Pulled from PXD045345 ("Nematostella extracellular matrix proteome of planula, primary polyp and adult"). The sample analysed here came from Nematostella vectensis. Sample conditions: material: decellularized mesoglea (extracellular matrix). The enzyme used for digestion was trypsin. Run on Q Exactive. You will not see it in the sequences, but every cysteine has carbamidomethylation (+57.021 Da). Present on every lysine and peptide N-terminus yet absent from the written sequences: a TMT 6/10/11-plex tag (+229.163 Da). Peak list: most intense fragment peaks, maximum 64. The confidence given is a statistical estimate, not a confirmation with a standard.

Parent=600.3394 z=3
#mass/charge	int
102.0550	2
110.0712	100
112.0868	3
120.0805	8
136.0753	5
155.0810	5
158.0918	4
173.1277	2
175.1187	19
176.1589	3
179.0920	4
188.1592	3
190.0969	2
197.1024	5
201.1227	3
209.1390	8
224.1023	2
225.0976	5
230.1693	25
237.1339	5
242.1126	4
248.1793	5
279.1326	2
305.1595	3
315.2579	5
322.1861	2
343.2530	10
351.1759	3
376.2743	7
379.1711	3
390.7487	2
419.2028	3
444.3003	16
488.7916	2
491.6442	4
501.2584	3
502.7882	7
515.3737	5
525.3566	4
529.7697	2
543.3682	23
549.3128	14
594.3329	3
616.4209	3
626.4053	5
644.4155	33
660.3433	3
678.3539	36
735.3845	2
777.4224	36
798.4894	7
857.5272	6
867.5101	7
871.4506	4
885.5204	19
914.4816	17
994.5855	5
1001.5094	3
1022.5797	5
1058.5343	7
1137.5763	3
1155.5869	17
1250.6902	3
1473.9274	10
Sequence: ITVTPGSHVELNFR
Conf.: 0.99
Alternatives: -
Mods: only the fixed ones | Explained intensity: 90% | Cleavages seen: 12 of 13 | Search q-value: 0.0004 | Protein: Metalloendopeptidase (NEMVEDRAFT_v1g166027, A7S3J5) | Taxon: Nematostella vectensis | Measured neutral mass: 1797.996 Da
Assigned peaks:
| m/z | ion |
|---|---|
| 175.1187 | y1+ +R |
| 322.1861 | y2+ +F |
| 549.3128 | y4+ +LN |
| 678.3539 | y5+ +E |
| 777.4224 | y6+ +V |
| 914.4816 | y7+ +H |
| 1001.5094 | y8+ +S |
| 501.2584 | y8++ |
| 1058.5343 | y9+ +G |
| 529.7697 | y9++ |
| 1155.5869 | y10+ +P |
| 343.2530 | b1+ +I |
| 444.3003 | b2+ +T |
| 543.3682 | b3+ +V |
| 644.4155 | b4+ +T |
| 798.4894 | b6+ +PG |
| 885.5204 | b7+ +S |
| 1022.5797 | b8+ +H |
| 1250.6902 | b10+ +VE |
| 158.0918 | y1-NH3+ |
| 305.1595 | y2-NH3+ |
| 419.2028 | y3-NH3+ |
| 660.3433 | y5-H2O+ |
| 1137.5763 | y10-H2O+ |
| 525.3566 | b3-H2O+ |
| 626.4053 | b4-H2O+ |
| 867.5101 | b7-H2O+ |
| 502.7882 | b8-H2O++ |
| 315.2579 | a1+ |
| 515.3737 | a3+ |
| 616.4209 | a4+ |
| 857.5272 | a7+ |
| 994.5855 | a8+ |
| 594.3329 | prec-H2O+++ |
| 155.0810 | int PG |
| 173.1277 | int TV-CO |
| 197.1024 | int SH-CO |
| 201.1227 | int TV |
| 209.1390 | int HV-CO |
| 224.1023 | int PGS-H2O |
| 225.0976 | int SH |
| 237.1339 | int HV |
| 242.1126 | int PGS |
| 379.1711 | int PGSH |
| 102.0550 | imm. E |
| 110.0712 | imm. H |
| 112.0868 | imm. R-NH3 |
| 120.0805 | imm. F |
| 230.1693 | cleaved tag |